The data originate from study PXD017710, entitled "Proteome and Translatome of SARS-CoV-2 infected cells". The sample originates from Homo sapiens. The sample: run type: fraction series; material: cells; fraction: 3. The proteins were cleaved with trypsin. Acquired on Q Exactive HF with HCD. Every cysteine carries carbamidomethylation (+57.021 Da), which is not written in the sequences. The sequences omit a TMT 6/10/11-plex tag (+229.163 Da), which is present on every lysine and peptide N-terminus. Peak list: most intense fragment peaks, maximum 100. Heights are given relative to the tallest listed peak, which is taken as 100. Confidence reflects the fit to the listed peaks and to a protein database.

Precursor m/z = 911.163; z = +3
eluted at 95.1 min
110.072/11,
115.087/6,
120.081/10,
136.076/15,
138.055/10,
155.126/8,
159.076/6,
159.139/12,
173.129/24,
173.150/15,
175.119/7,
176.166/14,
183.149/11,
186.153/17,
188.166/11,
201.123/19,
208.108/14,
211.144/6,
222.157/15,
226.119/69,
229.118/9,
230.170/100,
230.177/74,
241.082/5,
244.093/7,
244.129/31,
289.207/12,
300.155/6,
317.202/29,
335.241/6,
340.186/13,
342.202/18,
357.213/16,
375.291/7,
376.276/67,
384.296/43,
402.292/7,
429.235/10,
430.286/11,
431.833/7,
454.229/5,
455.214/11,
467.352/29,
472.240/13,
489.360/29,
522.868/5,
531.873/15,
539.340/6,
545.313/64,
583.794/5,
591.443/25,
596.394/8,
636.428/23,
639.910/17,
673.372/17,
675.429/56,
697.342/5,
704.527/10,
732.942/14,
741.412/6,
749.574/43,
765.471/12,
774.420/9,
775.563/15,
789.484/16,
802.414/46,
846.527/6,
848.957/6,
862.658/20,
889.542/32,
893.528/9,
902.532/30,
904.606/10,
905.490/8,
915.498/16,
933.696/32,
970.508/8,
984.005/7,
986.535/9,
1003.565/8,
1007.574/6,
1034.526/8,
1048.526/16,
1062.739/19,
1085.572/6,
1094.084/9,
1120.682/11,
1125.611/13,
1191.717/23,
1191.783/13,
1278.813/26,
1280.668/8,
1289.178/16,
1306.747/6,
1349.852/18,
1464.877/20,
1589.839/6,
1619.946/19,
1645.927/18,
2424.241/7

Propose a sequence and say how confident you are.
SLDQEIARPLENENQEFLK, 99%

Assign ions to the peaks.
120.08 -> imm F, 230.17 -> cleaved tag, 289.21 -> a1, 317.20 -> b1, 340.19 -> internal PLE, 376.28 -> y1, 402.29 -> a2, 430.29 -> b2, 454.23 -> internal PLEN, 489.36 -> y2, 545.31 -> b3, 636.43 -> y3, 673.37 -> b4, 741.41 -> b11^2, 765.47 -> y4, 774.42 -> a5, 802.41 -> b5, 893.53 -> y5, 905.49 -> precursor-NH3^3, 915.50 -> b6, 984.01 -> b15^2, 986.54 -> b7, 1007.57 -> y6, 1048.53 -> b16^2, 1085.57 -> y16-NH3^2, 1094.08 -> y16^2, 1125.61 -> b8-NH3, 1589.84 -> y11

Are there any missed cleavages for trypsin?
No site was missed.